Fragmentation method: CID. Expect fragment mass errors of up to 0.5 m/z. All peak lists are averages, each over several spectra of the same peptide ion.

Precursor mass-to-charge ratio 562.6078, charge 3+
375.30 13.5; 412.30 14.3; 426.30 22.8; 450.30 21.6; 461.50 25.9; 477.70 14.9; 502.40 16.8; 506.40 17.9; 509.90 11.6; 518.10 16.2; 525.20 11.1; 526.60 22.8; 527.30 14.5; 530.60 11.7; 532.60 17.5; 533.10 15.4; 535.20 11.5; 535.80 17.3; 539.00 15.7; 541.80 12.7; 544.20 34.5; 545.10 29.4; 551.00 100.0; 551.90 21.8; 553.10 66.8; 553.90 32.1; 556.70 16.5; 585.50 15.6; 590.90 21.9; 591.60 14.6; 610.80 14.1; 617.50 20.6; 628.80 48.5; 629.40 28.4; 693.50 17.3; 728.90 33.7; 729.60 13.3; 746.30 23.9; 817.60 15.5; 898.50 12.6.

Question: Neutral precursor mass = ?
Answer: The value is 1684.802 Da, the product of (m/z − 1.00728) and 3.

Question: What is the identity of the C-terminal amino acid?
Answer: It is arginine (R).

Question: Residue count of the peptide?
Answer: Number of residues: 15.

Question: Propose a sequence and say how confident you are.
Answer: QTAESSQHAEEILSR [very high]

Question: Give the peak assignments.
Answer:
375.30 → y3
477.70 → y8++
535.20 → b10++
541.80 → y9++
556.70 → precursor-H2O+++
585.50 → y10++
590.90 → b11-H2O++
617.50 → y5
628.80 → y11++
693.50 → y12++
728.90 → y13++
746.30 → y6
817.60 → y7

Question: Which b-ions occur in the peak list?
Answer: b10.